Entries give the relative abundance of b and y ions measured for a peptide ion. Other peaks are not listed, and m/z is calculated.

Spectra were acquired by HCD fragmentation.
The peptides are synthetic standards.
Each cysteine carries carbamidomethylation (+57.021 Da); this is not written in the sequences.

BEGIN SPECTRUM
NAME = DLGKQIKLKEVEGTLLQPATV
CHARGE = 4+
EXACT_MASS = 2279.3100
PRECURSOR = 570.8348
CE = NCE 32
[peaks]
118.086 360 = y1
219.134 969 = y2
229.118 220 = b2
286.140 30 = b3
290.171 30 = y3
387.224 280 = y4
414.235 50 = b4
461.273 20 = b12(3+)
512.829 40 = b9(2+)
513.963 100 = b14(3+)
542.654 180 = y15(3+)
551.658 300 = b15(3+)
577.351 60 = b10(2+)
580.349 50 = y16(3+)
589.352 100 = b16(3+)
626.885 90 = b11(2+)
628.366 20 = y6
632.038 120 = b17(3+)
655.377 160 = b6
664.389 30 = b18(3+)
691.406 90 = b12(2+)
719.917 80 = b13(2+)
770.441 559 = b14(2+)
783.472 30 = b7
826.983 999 = b15(2+)
870.019 40 = y16(2+)
883.525 400 = b16(2+)
896.556 50 = b8
947.554 250 = b17(2+)
END SPECTRUM

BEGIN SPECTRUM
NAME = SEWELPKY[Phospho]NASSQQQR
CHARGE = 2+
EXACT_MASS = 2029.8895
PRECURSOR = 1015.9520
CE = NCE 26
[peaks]
175.119 80 = y1
303.178 20 = y2
403.161 170 = b3
431.236 30 = y3
532.204 549 = b4
559.295 30 = y4
645.288 260 = b5
646.327 110 = y5
693.812 999 = y11(2+)
733.359 110 = y6
750.354 599 = y12(2+)
804.396 60 = y7
814.875 120 = y13(2+)
907.915 519 = y14(2+)
918.439 160 = y8
1113.465 60 = b8
1161.468 180 = y9
1227.508 20 = b9
1289.563 30 = y10
1298.545 20 = b10
1386.616 919 = y11
1499.700 70 = y12
END SPECTRUM

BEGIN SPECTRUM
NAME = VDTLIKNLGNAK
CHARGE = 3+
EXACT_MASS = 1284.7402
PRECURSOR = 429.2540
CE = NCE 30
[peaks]
147.113 190 = y1
215.103 450 = b2
218.150 180 = y2
316.150 60 = b3
332.193 90 = y3
372.722 230 = y7(2+)
389.214 420 = y4
485.806 220 = y9(2+)
502.298 160 = y5
536.330 659 = y10(2+)
570.325 100 = b11(2+)
593.843 999 = y11(2+)
616.341 669 = y6
744.436 879 = y7
857.520 480 = y8
END SPECTRUM

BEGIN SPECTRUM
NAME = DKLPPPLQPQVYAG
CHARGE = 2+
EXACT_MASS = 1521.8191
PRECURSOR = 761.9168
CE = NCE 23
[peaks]
147.076 90 = y2
244.129 250 = b2
310.140 460 = y3
357.213 539 = b3
409.208 50 = y4
445.261 20 = b8(2+)
454.266 220 = b4
493.787 10 = b9(2+)
537.267 20 = y5
551.319 160 = b5
557.816 220 = b10(2+)
607.351 779 = b11(2+)
634.320 649 = y6
688.882 839 = b12(2+)
724.401 999 = b13(2+)
889.514 619 = b8
972.515 130 = y9
986.567 10 = b9
1069.568 240 = y10
1114.625 140 = b10
1166.620 539 = y11
1213.694 490 = b11
1279.704 50 = y12
1376.757 50 = b12
END SPECTRUM

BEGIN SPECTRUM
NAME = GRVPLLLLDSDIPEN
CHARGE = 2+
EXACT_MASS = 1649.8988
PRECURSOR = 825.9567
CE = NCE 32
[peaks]
133.061 20 = y1
214.130 10 = b2
262.103 70 = y2
313.198 30 = b3
359.156 999 = y3
375.255 30 = b7(2+)
431.797 20 = b8(2+)
472.240 20 = y4
523.335 30 = b5
590.340 10 = b11(2+)
636.419 70 = b6
749.503 100 = b7
862.587 60 = b8
977.614 100 = b9
1179.673 819 = b11
1292.757 350 = b12
END SPECTRUM

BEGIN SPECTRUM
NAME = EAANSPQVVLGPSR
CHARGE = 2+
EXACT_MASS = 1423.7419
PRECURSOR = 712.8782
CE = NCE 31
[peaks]
175.119 20 = y1
201.087 100 = b2
272.124 50 = b3
359.204 60 = y3
386.167 30 = b4
416.225 370 = y4
473.199 70 = b5
476.782 190 = y9(2+)
520.298 30 = y10(2+)
529.309 320 = y5
628.378 320 = y6
727.446 200 = y7
855.505 100 = y8
952.557 999 = y9
1039.589 260 = y10
1153.632 160 = y11
1224.670 60 = y12
END SPECTRUM

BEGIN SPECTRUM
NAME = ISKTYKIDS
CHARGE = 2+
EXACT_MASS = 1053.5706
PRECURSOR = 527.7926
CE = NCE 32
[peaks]
106.050 40 = y1
201.123 140 = b2
221.077 150 = y2
329.218 30 = b3
334.161 20 = y3
361.216 20 = b6(2+)
417.758 30 = b7(2+)
427.735 300 = y7(2+)
430.266 70 = b4
462.256 270 = y4
471.251 410 = y8(2+)
475.271 130 = b8(2+)
593.329 50 = b5
625.319 180 = y5
721.424 170 = b6
726.367 400 = y6
834.508 80 = b7
854.462 999 = y7
941.494 290 = y8
949.535 20 = b8
END SPECTRUM

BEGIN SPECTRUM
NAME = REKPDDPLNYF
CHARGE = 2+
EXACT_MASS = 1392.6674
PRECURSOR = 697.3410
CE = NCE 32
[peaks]
166.086 110 = y1
286.151 80 = b2
313.666 30 = b5(2+)
329.150 320 = y2
371.180 160 = b6(2+)
414.246 170 = b3
419.706 150 = b7(2+)
443.193 30 = y3
476.248 410 = b8(2+)
533.270 400 = b9(2+)
614.801 230 = b10(2+)
626.326 220 = b5
653.329 110 = y5
741.353 999 = b6
838.405 80 = b7
951.489 280 = b8
980.436 20 = y8
1065.532 300 = b9
1228.596 10 = b10
END SPECTRUM

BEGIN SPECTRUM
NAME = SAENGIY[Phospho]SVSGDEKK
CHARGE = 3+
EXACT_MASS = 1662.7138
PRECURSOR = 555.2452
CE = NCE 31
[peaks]
147.113 130 = y1
159.076 639 = b2
275.208 170 = y2
288.119 140 = b3
288.653 20 = y5(2+)
332.169 230 = y6(2+)
404.250 130 = y3
425.219 30 = y8(2+)
459.183 20 = b5
519.277 70 = y4
546.734 440 = y9(2+)
572.267 60 = b6
576.299 360 = y5
603.276 180 = y10(2+)
631.787 519 = y11(2+)
663.331 999 = y6
688.808 340 = y12(2+)
753.330 140 = y13(2+)
762.399 190 = y7
788.848 60 = y14(2+)
815.297 20 = b7
849.431 360 = y8
902.329 30 = b8
1092.461 500 = y9
1205.545 20 = y10
1262.566 30 = y11
END SPECTRUM

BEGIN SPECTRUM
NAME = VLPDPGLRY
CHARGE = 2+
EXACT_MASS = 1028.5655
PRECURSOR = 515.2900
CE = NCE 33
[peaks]
182.081 30 = y1
213.160 60 = b2
303.174 150 = y5(2+)
409.214 160 = y7(2+)
465.756 20 = y8(2+)
508.288 30 = y4
605.341 999 = y5
720.367 70 = y6
817.420 180 = y7
END SPECTRUM

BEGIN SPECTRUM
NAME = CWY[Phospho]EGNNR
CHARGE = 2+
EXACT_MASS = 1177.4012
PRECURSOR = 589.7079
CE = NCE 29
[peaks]
175.119 80 = y1
289.162 40 = y2
347.117 220 = b2
403.205 40 = y3
460.226 310 = y4
509.693 130 = y7(2+)
719.190 20 = b4
832.299 999 = y6
1018.378 120 = y7
END SPECTRUM